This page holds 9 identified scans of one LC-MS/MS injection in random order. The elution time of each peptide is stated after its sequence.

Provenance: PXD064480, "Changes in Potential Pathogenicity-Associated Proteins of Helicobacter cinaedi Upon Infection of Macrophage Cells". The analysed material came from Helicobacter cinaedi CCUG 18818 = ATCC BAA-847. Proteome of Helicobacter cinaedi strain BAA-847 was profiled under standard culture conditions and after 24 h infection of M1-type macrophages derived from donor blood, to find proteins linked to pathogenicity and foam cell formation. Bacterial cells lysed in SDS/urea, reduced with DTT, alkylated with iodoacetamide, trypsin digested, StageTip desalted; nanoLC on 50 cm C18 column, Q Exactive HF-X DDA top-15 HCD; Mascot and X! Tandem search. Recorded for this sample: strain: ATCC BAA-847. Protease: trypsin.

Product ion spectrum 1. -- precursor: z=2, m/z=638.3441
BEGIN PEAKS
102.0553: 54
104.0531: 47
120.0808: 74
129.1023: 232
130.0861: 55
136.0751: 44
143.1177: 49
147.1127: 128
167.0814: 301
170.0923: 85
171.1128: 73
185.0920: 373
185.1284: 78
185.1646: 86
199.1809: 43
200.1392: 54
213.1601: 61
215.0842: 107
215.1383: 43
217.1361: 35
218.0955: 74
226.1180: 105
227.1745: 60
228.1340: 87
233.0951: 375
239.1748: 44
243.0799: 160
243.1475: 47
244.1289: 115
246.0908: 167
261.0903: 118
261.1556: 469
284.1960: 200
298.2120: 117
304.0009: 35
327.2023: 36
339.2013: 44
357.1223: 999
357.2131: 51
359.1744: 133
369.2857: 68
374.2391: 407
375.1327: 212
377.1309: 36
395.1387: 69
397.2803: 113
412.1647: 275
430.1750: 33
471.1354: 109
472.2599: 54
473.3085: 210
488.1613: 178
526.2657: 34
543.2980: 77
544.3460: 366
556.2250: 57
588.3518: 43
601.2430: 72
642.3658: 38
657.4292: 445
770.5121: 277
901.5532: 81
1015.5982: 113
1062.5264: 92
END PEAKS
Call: EMNMLLAVLNK
Confidence: 0.99
Next best: none in contention
Labelled peaks: 357.1223 is b3-18 | 261.1556 is y2 | 657.4292 is y6 | 374.2391 is y3 | 233.0951 is a2 | 544.3460 is y5 | 770.5121 is y7 | 129.1023 is y1-18 | 375.1327 is b3 | 473.3085 is y4 | 284.1960 is internal LAV | 488.1613 is b4-18 | 246.0908 is internal MN | 243.0799 is b2-18 | 359.1744 is internal NML | 147.1127 is y1 | 261.0903 is b2 | 298.2120 is internal LLA | 244.1289 is y2-17 | 1015.5982 is y9 | 397.2803 is internal LLAV | 228.1340 is internal LN | 185.1646 is internal VL-28 | 901.5532 is y8 | 185.1284 is internal LA | 218.0955 is internal MN-28 | 171.1128 is internal AV | 601.2430 is b5-18 | 213.1601 is internal VL | 227.1745 is internal LL | 130.0861 is y1-17 | 200.1392 is internal LN-28 | 472.2599 is internal NMLL | 102.0553 is a1 | 357.2131 is y3-17 | 143.1177 is internal AV-28 | 104.0531 is imm. M | 243.1475 is y2-18 | 199.1809 is internal LL-28 | 377.1309 is internal MNM | 327.2023 is internal VLN
Recorded at 116.3 min

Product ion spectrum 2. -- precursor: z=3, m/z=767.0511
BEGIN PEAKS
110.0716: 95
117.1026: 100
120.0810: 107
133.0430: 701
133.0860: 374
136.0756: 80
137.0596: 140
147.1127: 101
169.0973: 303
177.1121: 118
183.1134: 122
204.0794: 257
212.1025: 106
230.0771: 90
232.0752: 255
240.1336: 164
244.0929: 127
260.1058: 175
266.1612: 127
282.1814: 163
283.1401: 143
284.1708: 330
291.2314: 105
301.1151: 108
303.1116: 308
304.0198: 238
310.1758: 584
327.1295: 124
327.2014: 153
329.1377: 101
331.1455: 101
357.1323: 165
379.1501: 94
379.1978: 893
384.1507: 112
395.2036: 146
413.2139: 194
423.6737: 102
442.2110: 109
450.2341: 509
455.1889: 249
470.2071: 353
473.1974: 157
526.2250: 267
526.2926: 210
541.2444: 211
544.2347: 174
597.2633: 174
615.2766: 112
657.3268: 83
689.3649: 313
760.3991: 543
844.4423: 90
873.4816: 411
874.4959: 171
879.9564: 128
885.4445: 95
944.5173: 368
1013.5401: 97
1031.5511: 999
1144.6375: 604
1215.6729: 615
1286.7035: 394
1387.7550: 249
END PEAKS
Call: (-17.03)-QVVC(+57.02)AAGDGATAALSAIAYLEHK
Confidence: 0.99
Next best: none in contention
Labelled peaks: 1031.5511 is y9 | 133.0430 is imm. C(cam) | 1215.6729 is y11 | 1144.6375 is y10 | 310.1758 is b3 | 760.3991 is y6 | 873.4816 is y7 | 1286.7035 is y12 | 944.5173 is y8 | 470.2071 is b4 | 284.1708 is y2 | 689.3649 is y5 | 303.1116 is internal C(+57.02)AA | 204.0794 is internal C(+57.02)A-28 | 232.0752 is internal C(+57.02)A | 1387.7550 is y13 | 541.2444 is b5 | 526.2926 is y4 | 413.2139 is y3 | 260.1058 is internal VC(+57.02) | 282.1814 is a3 | 395.2036 is y3-18 | 879.9564 is y18^2 | 244.0929 is internal AGD | 266.1612 is y2-18 | 183.1134 is a2 | 442.2110 is a4 | 301.1151 is internal AGDG | 331.1455 is internal VC(+57.02)A | 147.1127 is y1 | 1013.5401 is y9-18 | 110.0716 is imm. H | 844.4423 is y17^2 | 230.0771 is internal GDG | 136.0756 is imm. Y
Recorded at 123.3 min

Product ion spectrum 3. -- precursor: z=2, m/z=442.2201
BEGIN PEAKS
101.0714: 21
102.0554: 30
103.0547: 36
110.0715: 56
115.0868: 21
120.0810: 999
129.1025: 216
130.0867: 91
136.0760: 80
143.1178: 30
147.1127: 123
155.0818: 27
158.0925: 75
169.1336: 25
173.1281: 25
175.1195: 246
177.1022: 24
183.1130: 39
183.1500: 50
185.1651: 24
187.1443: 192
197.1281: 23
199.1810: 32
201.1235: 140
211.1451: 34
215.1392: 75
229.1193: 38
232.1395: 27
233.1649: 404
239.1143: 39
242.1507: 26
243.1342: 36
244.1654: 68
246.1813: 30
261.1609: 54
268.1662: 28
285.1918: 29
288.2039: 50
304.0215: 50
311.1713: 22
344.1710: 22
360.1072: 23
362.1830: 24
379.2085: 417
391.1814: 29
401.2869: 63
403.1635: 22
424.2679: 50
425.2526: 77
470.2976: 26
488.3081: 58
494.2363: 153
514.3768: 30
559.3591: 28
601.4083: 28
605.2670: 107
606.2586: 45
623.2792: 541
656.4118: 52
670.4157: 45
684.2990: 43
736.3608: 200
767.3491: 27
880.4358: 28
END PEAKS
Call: FLEDGFR
Confidence: 0.99
Next best: none in contention
Labelled peaks: 120.0810 is imm. F | 623.2792 is y5 | 379.2085 is y3 | 233.1649 is a2 | 175.1195 is y1 | 736.3608 is y6 | 494.2363 is y4 | 605.2670 is y5-18 | 215.1392 is internal LE-28 | 158.0925 is y1-17 | 261.1609 is b2 | 606.2586 is y5-17 | 243.1342 is internal LE | 102.0554 is imm. E | 362.1830 is y3-17
Recorded at 69.1 min

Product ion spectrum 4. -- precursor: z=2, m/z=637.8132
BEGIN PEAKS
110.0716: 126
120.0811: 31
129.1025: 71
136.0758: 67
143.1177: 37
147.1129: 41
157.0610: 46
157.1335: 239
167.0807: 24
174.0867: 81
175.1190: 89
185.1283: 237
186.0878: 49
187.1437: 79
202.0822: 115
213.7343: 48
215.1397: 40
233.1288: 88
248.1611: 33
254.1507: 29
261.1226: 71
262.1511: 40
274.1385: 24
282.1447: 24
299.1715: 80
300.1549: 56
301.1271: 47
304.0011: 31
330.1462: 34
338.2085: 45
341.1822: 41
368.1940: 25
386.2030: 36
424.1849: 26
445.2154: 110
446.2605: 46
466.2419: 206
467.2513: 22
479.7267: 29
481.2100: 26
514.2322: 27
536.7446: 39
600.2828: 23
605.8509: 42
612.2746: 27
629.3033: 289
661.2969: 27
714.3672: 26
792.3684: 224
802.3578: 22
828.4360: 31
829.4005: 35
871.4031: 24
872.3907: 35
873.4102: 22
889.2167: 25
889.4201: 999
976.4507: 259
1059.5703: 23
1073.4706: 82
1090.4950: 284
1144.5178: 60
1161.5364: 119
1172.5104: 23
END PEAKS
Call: LANSPYYGFSR
Confidence: 0.99
Next best: none in contention
Labelled peaks: 889.4201 is y7 | 629.3033 is y5 | 1090.4950 is y9 | 976.4507 is y8 | 157.1335 is a2 | 185.1283 is b2 | 792.3684 is y6 | 466.2419 is y4 | 1161.5364 is y10 | 202.0822 is internal NS | 445.2154 is y7^2 | 175.1190 is y1 | 233.1288 is internal PY-28 | 1073.4706 is y9-17 | 174.0867 is internal NS-28 | 299.1715 is b3 | 261.1226 is internal PY | 136.0758 is imm. Y | 186.0878 is internal AN | 262.1511 is y2 | 536.7446 is y9-18^2 | 386.2030 is b4 | 872.3907 is y7-17 | 120.0811 is imm. F | 479.7267 is y8-18^2 | 612.2746 is y5-17 | 424.1849 is internal PYY | 481.2100 is internal PYYG | 368.1940 is b4-18 | 282.1447 is b3-17 | 871.4031 is y7-18
Recorded at 69.2 min

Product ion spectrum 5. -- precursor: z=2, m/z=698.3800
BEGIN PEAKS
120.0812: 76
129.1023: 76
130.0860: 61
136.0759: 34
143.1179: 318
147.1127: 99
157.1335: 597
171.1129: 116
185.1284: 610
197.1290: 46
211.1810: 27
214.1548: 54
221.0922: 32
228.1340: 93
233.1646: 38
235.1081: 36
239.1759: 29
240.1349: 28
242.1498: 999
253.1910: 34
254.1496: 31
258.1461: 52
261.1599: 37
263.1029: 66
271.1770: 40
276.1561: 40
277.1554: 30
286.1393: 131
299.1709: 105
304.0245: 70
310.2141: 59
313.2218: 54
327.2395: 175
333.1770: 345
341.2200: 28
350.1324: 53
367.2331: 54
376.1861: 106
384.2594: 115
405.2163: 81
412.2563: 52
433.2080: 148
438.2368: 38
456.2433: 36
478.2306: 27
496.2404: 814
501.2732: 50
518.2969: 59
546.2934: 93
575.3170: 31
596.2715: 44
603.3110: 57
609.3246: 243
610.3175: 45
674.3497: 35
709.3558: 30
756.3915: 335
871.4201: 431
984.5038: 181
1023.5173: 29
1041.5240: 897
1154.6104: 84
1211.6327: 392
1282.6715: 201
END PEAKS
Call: IAGLGLDFIYGEK
Confidence: 0.99
Next best: none in contention
Labelled peaks: 242.1498 is b3 | 1041.5240 is y9 | 496.2404 is y4 | 185.1284 is b2 | 157.1335 is a2 | 871.4201 is y7 | 1211.6327 is y11 | 333.1770 is y3 | 756.3915 is y6 | 143.1179 is internal GL-28 | 609.3246 is y5 | 1282.6715 is y12 | 984.5038 is y8 | 433.2080 is internal GLDF | 286.1393 is internal GLD | 171.1129 is internal GL | 384.2594 is a5 | 376.1861 is internal LDF | 299.1709 is internal AGLG | 147.1127 is y1 | 228.1340 is internal GLG | 1154.6104 is y10 | 120.0812 is imm. F | 129.1023 is y1-18 | 263.1029 is internal DF | 130.0860 is y1-17 | 214.1548 is a3 | 350.1324 is internal YGE | 258.1461 is y2-18 | 412.2563 is b5 | 276.1561 is y2 | 233.1646 is internal FI-28 | 261.1599 is internal FI | 235.1081 is internal DF-28 | 136.0759 is imm. Y | 221.0922 is internal YG | 277.1554 is internal IY | 1023.5173 is y9-18 | 341.2200 is internal GLGL | 478.2306 is y4-18
Recorded at 115.6 min

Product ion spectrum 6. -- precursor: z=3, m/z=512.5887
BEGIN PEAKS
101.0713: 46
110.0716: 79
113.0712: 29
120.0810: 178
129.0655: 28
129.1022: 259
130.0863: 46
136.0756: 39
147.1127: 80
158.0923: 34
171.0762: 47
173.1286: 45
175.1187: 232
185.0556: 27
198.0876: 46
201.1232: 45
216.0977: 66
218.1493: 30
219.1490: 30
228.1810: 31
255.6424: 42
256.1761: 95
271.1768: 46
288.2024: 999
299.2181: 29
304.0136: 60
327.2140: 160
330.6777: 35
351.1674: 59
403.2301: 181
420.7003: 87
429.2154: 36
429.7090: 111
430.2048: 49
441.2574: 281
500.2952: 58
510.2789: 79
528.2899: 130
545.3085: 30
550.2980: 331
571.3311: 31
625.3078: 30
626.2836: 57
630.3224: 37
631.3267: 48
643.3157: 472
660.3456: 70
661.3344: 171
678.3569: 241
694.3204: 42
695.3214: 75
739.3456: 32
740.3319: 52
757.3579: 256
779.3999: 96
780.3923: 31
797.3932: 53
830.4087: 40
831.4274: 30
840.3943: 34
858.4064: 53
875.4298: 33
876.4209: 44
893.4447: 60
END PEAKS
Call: RVANSDNTQFDLR
Confidence: 0.99
Next best: none in contention
Labelled peaks: 288.2024 is y2 | 643.3157 is b6 | 550.2980 is y4 | 441.2574 is b4 | 757.3579 is b7 | 678.3569 is y5 | 175.1187 is y1 | 403.2301 is y3 | 120.0810 is b2-17^2 | 661.3344 is y5-17 | 327.2140 is b3 | 528.2899 is b5 | 429.7090 is b8^2 | 779.3999 is y6 | 256.1761 is b2 | 420.7003 is b8-18^2 | 510.2789 is b5-18 | 660.3456 is y5-18 | 216.0977 is internal NT | 893.4447 is y7 | 500.2952 is a5 | 626.2836 is b6-17 | 858.4064 is b8 | 740.3319 is b7-17 | 198.0876 is internal NT-18 | 271.1768 is y2-17 | 101.0713 is imm. Q | 876.4209 is y7-17 | 255.6424 is b5-18^2 | 830.4087 is a8 | 330.6777 is y5-18^2 | 158.0923 is y1-17 | 840.3943 is b8-18 | 875.4298 is y7-18 | 739.3456 is b7-18 | 228.1810 is a2 | 625.3078 is b6-18 | 299.2181 is a3
Recorded at 46.6 min

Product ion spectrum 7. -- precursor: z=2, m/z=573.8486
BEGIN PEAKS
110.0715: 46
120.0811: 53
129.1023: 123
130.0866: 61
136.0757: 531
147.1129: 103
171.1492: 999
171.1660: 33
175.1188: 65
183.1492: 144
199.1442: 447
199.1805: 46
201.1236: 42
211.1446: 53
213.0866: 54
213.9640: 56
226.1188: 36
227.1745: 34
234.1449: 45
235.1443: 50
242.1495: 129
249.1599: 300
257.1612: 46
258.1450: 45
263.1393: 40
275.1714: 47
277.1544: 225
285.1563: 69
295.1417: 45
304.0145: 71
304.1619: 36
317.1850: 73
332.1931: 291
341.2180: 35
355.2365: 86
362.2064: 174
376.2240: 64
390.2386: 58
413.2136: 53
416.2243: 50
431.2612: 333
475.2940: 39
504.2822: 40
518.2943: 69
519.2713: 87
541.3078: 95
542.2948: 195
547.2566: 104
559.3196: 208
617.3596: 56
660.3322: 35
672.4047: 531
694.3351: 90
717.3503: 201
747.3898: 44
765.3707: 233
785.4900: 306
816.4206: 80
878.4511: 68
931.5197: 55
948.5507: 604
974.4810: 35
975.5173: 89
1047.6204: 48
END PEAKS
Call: VVYLIQVGQK
Confidence: 0.99
Next best: none in contention
Labelled peaks: 171.1492 is a2 | 948.5507 is y8 | 136.0757 is imm. Y | 672.4047 is y6 | 199.1442 is b2 | 431.2612 is y4 | 785.4900 is y7 | 249.1599 is internal YL-28 | 332.1931 is y3 | 277.1544 is internal YL | 559.3196 is y5 | 542.2948 is y5-17 | 362.2064 is b3 | 242.1495 is internal IQ | 129.1023 is y1-18 | 147.1129 is y1 | 355.2365 is internal LIQ | 518.2943 is internal YLIQ | 285.1563 is internal QVG | 376.2240 is internal VYL | 130.0866 is y1-17 | 390.2386 is internal YLI | 931.5197 is y8-17 | 413.2136 is internal QVGQ | 235.1443 is internal VY-28 | 1047.6204 is y9 | 275.1714 is y2 | 257.1612 is y2-18 | 199.1805 is internal LI-28 | 258.1450 is y2-17 | 263.1393 is internal VY | 475.2940 is b4 | 341.2180 is internal IQV | 227.1745 is internal LI
Recorded at 81.7 min

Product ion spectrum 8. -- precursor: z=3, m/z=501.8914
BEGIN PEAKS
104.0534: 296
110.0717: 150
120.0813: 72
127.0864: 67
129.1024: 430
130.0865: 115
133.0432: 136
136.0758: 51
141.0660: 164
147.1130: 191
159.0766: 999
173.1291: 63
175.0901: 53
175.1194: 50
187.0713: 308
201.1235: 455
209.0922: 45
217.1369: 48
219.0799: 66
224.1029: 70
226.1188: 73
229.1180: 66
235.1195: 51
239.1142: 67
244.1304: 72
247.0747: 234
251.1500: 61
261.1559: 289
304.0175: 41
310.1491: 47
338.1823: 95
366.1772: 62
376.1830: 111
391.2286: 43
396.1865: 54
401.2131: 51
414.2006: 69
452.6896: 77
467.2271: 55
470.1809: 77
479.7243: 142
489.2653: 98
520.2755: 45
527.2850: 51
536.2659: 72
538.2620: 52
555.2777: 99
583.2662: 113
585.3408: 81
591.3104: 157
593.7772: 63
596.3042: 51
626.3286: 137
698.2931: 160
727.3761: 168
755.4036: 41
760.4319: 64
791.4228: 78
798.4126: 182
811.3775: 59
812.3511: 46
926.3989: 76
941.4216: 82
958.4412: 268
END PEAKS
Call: DAMDIC(+57.02)ATHIDNK
Confidence: 0.99
Next best: none in contention
Labelled peaks: 159.0766 is a2 | 201.1235 is internal DI-28 | 129.1024 is y1-18 | 187.0713 is b2 | 104.0534 is imm. M | 261.1559 is y2 | 958.4412 is y8 | 247.0747 is internal MD | 147.1130 is y1 | 798.4126 is y7 | 727.3761 is y6 | 110.0717 is imm. H | 479.7243 is y8^2 | 626.3286 is y5 | 133.0432 is imm. C(cam) | 130.0865 is y1-17 | 376.1830 is y3 | 489.2653 is y4 | 941.4216 is y8-17 | 470.1809 is internal C(+57.02)ATH | 536.2659 is y9^2 | 244.1304 is y2-17 | 239.1142 is internal TH | 219.0799 is internal MD-28 | 229.1180 is internal DI | 593.7772 is y10^2 | 366.1772 is internal HID | 251.1500 is internal HI | 467.2271 is internal THID | 396.1865 is y10^3 | 310.1491 is internal ATH
Recorded at 57.1 min

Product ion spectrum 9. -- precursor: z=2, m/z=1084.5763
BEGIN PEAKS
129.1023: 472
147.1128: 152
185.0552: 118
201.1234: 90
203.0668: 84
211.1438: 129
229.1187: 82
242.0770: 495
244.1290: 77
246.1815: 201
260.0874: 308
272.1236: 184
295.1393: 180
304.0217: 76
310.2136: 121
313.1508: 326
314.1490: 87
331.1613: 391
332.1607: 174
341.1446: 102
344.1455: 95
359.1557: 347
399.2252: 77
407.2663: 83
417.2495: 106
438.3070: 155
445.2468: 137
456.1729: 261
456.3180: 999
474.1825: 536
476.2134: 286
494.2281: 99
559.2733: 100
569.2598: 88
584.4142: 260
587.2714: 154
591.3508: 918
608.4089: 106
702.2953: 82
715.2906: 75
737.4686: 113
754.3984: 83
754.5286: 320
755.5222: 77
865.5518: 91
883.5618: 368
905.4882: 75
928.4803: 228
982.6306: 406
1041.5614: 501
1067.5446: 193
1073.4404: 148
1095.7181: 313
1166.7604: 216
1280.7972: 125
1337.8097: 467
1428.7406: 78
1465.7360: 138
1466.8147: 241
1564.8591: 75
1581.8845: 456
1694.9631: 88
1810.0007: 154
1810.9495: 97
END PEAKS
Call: DSGVDIDEGNALVEGLKPLVK
Confidence: 0.99
Next best: none in contention
Labelled peaks: 456.3180 is y4 | 474.1825 is b5 | 242.0770 is b3-18 | 129.1023 is y1-18 | 1337.8097 is y13 | 1581.8845 is y15 | 982.6306 is y9 | 331.1613 is a4 | 883.5618 is y8 | 359.1557 is b4 | 1095.7181 is y10 | 260.0874 is b3 | 456.1729 is b5-18 | 584.4142 is y5 | 1166.7604 is y11 | 246.1815 is y2 | 272.1236 is internal GVD | 438.3070 is y4-18 | 587.2714 is b6 | 1810.0007 is y17 | 147.1128 is y1 | 1073.4404 is b11 | 211.1438 is internal PL | 1280.7972 is y12 | 310.2136 is internal PLV | 185.0552 is b2-18 | 341.1446 is b4-18 | 559.2733 is a6 | 344.1455 is internal DID | 865.5518 is y8-18 | 201.1234 is internal DI-28 | 569.2598 is b6-18 | 1694.9631 is y16 | 203.0668 is b2 | 229.1187 is internal DI | 702.2953 is b7 | 399.2252 is internal LVEG | 244.1290 is internal SGV | 1564.8591 is y15-17
Recorded at 113.6 min